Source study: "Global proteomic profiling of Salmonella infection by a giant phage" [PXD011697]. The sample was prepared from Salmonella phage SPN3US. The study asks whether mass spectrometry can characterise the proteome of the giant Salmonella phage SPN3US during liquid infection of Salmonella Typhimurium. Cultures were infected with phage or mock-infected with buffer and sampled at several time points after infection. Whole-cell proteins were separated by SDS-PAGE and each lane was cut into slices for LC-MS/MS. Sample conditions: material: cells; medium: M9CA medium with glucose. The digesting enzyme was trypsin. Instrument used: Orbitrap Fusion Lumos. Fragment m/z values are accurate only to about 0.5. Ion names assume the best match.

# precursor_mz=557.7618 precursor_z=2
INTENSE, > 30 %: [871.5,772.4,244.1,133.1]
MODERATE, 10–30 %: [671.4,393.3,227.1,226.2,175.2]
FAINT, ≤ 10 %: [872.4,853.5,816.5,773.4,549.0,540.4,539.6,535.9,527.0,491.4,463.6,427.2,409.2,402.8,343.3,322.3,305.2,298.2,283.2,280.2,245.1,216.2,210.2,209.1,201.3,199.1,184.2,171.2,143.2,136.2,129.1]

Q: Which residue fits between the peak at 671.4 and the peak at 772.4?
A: Taking the difference yields 101.0, in agreement with threonine (T), residue mass 101.0.

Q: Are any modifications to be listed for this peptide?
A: No.

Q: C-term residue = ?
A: Arginine [R].

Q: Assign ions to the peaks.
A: 175.2 = y1+ +R, 322.3 = y2+ +F, 393.3 = y3+ +A, 671.4 = y5+ +DY, 772.4 = y6+ +T, 871.5 = y7+ +V, 244.1 = b2+ +DQ, 343.3 = b3+ +V, 305.2 = y2-NH3+, 853.5 = y7-H2O+, 226.2 = b2-H2O+, 227.1 = b2-NH3+, 427.2 = b4-NH3+, 216.2 = a2+, 549.0 = prec-H2O++, 136.2 = Y immonium, 773.4 = y6+ M+1, 872.4 = y7+ M+1

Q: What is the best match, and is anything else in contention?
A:
1. DQVTDYAFR (confidence 99%)

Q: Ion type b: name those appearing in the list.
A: b2 and b3.